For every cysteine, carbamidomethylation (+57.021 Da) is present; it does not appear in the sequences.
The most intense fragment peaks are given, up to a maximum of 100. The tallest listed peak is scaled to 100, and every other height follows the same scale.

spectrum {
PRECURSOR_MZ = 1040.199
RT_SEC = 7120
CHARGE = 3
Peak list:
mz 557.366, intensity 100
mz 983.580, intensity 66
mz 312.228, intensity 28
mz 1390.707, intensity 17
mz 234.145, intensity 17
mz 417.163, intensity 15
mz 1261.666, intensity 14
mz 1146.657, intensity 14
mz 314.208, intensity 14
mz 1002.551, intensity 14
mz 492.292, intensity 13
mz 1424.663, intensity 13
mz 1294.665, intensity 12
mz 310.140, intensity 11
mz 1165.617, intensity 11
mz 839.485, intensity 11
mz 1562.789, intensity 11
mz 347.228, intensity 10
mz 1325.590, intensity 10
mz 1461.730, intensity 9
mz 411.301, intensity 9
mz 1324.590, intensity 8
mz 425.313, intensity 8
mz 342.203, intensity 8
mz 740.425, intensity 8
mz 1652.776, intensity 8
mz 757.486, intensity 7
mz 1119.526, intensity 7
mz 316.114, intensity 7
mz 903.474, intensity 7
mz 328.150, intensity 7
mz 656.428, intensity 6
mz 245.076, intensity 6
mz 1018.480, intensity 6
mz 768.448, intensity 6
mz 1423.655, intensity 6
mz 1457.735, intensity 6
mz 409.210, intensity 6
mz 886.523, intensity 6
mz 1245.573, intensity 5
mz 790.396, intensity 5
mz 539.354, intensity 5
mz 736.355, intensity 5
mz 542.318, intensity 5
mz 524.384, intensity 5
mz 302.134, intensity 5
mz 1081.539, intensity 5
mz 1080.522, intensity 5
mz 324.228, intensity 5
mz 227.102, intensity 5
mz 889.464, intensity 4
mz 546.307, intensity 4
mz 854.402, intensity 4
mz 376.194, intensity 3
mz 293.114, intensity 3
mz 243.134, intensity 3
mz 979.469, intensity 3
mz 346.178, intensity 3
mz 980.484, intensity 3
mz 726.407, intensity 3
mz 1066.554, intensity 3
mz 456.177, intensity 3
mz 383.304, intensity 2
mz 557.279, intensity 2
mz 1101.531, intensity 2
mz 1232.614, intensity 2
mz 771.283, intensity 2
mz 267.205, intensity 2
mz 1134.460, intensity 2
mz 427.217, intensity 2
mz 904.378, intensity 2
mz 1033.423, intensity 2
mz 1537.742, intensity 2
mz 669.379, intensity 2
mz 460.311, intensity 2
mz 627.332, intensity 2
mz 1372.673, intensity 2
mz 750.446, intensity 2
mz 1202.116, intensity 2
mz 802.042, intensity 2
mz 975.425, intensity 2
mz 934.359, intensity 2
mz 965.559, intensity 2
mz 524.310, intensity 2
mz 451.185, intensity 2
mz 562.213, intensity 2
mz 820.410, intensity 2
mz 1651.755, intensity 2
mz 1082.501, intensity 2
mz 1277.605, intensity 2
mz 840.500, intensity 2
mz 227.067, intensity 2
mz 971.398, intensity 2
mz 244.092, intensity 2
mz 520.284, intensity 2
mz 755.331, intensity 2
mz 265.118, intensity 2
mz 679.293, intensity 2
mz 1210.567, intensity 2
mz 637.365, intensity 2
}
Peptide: VLVVLDEAYYEYVTAEDYPETVPLLSK [99%]
PTMs: none
Elemental formula: C146H220N28O47
Bonds covered: 22 of 26
From protein: Histidinol-phosphate aminotransferase (hisC, P17731)
Position in protein: 185-211
Organism: Bacillus subtilis
Peaks accounted for: 227.07: int(DE-H2O), 227.10: int(PE), 234.15: y2, 245.08: int(DE), 265.12: int(YE-CO), 293.11: int(YE), 302.13: int(TAE), 310.14: int(PET-H2O), 312.23: b3, 314.21: int(LLS), 316.11: int(DEA), 324.23: int(PLL), 328.15: int(PET), 347.23: y3, 383.30: a4, 411.30: b4, 417.16: int(TAED), 425.31: int(LVVL), 427.22: int(PETV), 456.18: int(YYE), 460.31: y4, 492.29: y9 2+, 524.38: b5, 539.35: y5-H2O, 557.37: y5, 656.43: y6, 750.45: b7-H2O, 757.49: y7, 768.45: b7, 839.49: b8, 886.52: y8, 965.56: y9-H2O, 983.58: y9, 1002.55: b9, 1146.66: y10, 1165.62: b10, 1261.67: y11, 1294.67: b11, 1372.67: y12-H2O, 1390.71: y12, 1457.74: b12, 1461.73: y13, 1562.79: y14

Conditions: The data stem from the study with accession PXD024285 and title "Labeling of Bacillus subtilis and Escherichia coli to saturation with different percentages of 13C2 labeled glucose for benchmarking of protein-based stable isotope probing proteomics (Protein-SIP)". Species listed for the study: Escherichia coli and Bacillus subtilis subsp. subtilis 6051-HGW. Sample details: strain: ATCC 6051; material: cells; medium: Bacillus minimal medium with glucose; treatment: glucose-2-13C labeling; dose: 0% 13C2 glucose (natural abundance). Digest: trypsin. The measurements used Q Exactive Plus as the mass spectrometer and HCD for fragmentation.